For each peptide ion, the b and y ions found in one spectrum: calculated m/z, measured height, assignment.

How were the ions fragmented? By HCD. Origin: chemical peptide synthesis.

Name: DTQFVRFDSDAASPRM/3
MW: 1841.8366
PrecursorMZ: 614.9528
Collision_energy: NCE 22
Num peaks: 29
150.058 9 y1
217.082 19 b2
245.626 3 y4^2
281.144 2 y5^2
316.663 3 y6^2
345.140 13 b3
403.212 17 y3
417.692 3 y8^2
490.244 38 y4
492.209 13 b4
505.241 6 b8^2
548.757 11 b9^2
561.281 50 y5
591.277 7 b5
606.270 28 b10^2
626.791 29 y11^2
632.318 20 y6
641.789 19 b11^2
676.325 48 y12^2
677.307 14 b12^2
720.823 4 b13^2
747.345 12 y7
749.859 100 y13^2
813.888 56 y14^2
834.377 9 y8
1009.474 5 b8
1096.506 5 b9
1211.533 6 b10
1282.570 2 b11

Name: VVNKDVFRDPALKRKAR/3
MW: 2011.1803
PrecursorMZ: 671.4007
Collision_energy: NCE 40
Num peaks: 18
175.119 17 y1
199.144 7 b2
246.156 2 y2
313.187 1 b3
329.727 2 y5^2
374.251 6 y3
386.269 2 y6^2
421.788 2 y7^2
470.314 100 y8^2
556.309 3 b5
655.377 1 b6
728.947 2 y12^2
786.460 2 y13^2
850.508 1 y14^2
907.529 3 y15^2
939.621 6 y8
958.547 2 b8
1073.574 16 b9

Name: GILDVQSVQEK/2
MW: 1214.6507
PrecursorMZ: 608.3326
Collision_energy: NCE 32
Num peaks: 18
147.113 11 y1
171.113 65 b2
276.155 15 y2
284.197 18 b3
359.690 2 y6^2
399.224 22 b4
404.214 32 y3
409.224 9 y7^2
498.292 7 b5
503.282 19 y4
523.280 6 y9^2
590.314 72 y5
626.351 2 b6
713.383 1 b7
718.373 65 y6
817.441 57 y7
932.468 100 y8
1045.552 52 y9

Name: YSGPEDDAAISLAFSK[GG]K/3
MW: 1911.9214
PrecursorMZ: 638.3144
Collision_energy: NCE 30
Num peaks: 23
147.113 12 y1
251.103 14 b2
347.698 6 y5^2
389.251 15 y2
404.240 6 y6^2
447.756 5 y7^2
476.283 34 y3
575.335 3 y10^2
623.351 73 y4
649.246 5 b6
694.388 100 y5
764.273 7 b7
803.410 11 y14^2
807.472 31 y6
831.920 10 y15^2
835.310 14 b8
875.436 5 y16^2
894.504 73 y7
906.348 42 b9
1007.588 19 y8
1019.432 9 b10
1078.625 6 y9
1106.464 6 b11

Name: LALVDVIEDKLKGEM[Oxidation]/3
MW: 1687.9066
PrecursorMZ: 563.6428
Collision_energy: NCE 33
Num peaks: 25
166.053 32 y1
185.128 100 b2
295.096 2 y2
298.213 19 b3
352.117 15 y3
397.281 2 b4
418.713 2 y7^2
480.212 17 y4
483.234 3 y8^2
512.308 2 b5
539.776 13 y9^2
589.310 15 y10^2
593.296 12 y5
611.376 2 b6
646.824 44 y11^2
696.358 34 y12^2
721.391 19 y6
752.900 27 y13^2
788.419 12 y14^2
836.418 16 y7
965.461 25 y8
1078.545 19 y9
1096.625 1 b10
1177.613 4 y10
1292.640 7 y11

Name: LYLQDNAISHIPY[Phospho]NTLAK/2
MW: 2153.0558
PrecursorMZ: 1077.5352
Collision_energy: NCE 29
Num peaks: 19
147.113 5 y1
218.150 17 y2
277.155 23 b2
331.234 3 y3
390.239 4 b3
546.325 3 y5
633.324 4 b5
761.377 3 y13^2
818.404 11 b7
886.407 100 y7
939.461 17 y16^2
999.491 18 y8
1136.550 11 y9
1155.579 20 b10
1223.582 30 y10
1268.663 40 b11
1336.666 11 y11
1407.703 6 y12
1636.773 4 y14

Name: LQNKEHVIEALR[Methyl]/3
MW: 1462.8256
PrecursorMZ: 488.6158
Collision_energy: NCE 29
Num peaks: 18
189.135 32 y1
242.150 28 b2
373.256 17 y3
375.698 33 b6^2
425.233 25 b7^2
426.259 10 y7^2
481.775 6 b8^2
490.780 4 y8^2
502.298 69 y4
554.827 15 y9^2
611.849 100 y10^2
615.382 100 y5
675.878 19 y11^2
714.451 53 y6
750.389 23 b6
849.458 4 b7
851.510 21 y7
980.552 14 y8

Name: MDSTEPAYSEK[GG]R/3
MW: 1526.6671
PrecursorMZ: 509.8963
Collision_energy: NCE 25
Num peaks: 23
175.119 8 y1
209.132 2 y2^2
247.075 36 b2
317.169 11 y4^2
334.107 4 b3
398.701 26 y5^2
417.257 16 y2
434.220 2 y6^2
482.746 100 y7^2
546.299 24 y3
547.267 10 y8^2
564.197 32 b5
597.791 6 y9^2
633.331 100 y4
641.307 32 y10^2
661.250 6 b6
698.821 38 y11^2
732.287 36 b7
796.395 61 y5
867.432 14 y6
895.350 3 b8
964.485 64 y7
1093.527 4 y8

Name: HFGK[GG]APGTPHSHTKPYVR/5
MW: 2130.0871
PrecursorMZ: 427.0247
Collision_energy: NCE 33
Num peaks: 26
175.119 21 y1
267.655 21 y4^2
274.187 7 y2
285.135 41 b2
292.651 6 b4^2
328.169 4 b5^2
342.156 3 b3
375.537 3 y9^3
407.888 9 y10^3
437.251 14 y3
450.756 6 y7^2
492.928 19 y13^3
494.272 13 y8^2
534.303 100 y4
562.802 17 y9^2
584.294 16 b4
611.328 53 y10^2
655.331 5 b5
661.852 5 y11^2
662.398 13 y5
690.363 26 y12^2
763.446 25 y6
900.505 10 y7
987.537 18 y8
997.521 8 y17^2
1124.596 4 y9

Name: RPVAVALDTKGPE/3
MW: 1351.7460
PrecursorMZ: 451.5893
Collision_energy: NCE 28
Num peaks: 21
148.060 1 y1
245.113 6 y2
262.171 6 b5^2
297.690 15 b6^2
302.135 11 y3
323.656 2 y6^2
353.230 4 b3
354.232 3 b7^2
380.198 10 y7^2
415.716 1 y8^2
424.267 59 b4
430.230 13 y4
523.335 73 b5
531.277 30 y5
554.827 2 b11^2
594.372 100 b6
646.304 65 y6
707.456 4 b7
759.388 17 y7
822.483 2 b8
830.425 8 y8